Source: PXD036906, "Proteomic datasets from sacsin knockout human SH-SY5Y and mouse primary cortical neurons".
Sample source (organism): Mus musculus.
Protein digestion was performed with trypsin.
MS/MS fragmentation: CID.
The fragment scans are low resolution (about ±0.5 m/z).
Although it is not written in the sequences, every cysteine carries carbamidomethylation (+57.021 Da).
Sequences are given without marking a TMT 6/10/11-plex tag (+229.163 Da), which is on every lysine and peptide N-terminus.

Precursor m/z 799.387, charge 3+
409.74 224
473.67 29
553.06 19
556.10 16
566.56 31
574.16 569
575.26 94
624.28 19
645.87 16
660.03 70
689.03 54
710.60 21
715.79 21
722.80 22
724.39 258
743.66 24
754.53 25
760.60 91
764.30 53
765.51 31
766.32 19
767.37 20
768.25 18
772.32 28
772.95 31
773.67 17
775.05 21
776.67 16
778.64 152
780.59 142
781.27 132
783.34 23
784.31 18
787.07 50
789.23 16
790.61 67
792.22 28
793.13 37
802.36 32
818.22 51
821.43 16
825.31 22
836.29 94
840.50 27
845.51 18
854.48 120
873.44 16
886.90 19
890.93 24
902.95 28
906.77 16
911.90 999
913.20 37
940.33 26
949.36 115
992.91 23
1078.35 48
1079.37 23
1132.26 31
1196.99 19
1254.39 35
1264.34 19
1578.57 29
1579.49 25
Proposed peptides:
#1 RTSEDQWWELFDPNTSR (prob. 99%)
Chemical formula: C103[13C]4H155N28[15N]O34
Matched intensity: 64%
Observed mass: 2395.139 Da
Peaks accounted for:
  574.16 y5
  689.03 y6
  836.29 y7
  949.36 y8
  1078.35 y9
  1578.57 y12
  409.74 b5^2+
  473.67 b6^2+
  566.56 b7^2+
  724.39 b9^2+
  854.48 b11^2+
  780.59 b10^2+ or y12-H2O^2+
  911.90 y14^2+ or b12^2+
  575.26 y5 isotope
  1079.37 y9 isotope
  1579.49 y12 isotope